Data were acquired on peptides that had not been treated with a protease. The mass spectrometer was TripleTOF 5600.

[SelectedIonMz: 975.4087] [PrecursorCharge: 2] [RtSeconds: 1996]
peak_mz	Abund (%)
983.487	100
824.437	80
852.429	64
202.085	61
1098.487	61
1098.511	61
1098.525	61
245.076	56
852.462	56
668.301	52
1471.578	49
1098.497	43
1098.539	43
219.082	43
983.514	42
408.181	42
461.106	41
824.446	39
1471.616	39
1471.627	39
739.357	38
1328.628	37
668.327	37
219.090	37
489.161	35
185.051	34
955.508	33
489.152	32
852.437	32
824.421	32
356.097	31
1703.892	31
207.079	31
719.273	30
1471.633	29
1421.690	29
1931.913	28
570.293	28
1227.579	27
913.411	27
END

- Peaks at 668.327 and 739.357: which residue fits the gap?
  Spacing 71.030 -> alanine (A), residue mass 71.037.

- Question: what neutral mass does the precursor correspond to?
  Take the m/z, subtract 1.00728, multiply what remains by 2, and you get 1948.803 Da.

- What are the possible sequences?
  SNFYRALMDEEDMDDV
Confidence: 0.99

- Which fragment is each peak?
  {"b2-17": 185.051, "b2": 202.085, "int(DEED)": 489.152, "b5": 668.327, "b6": 739.357, "a7": 824.446, "b7": 852.437, "b8": 983.487, "b9": 1098.497, "b10": 1227.579, "b12": 1471.616}

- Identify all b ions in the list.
  b2, b5, b6, b7, b8, b9, b10 and b12.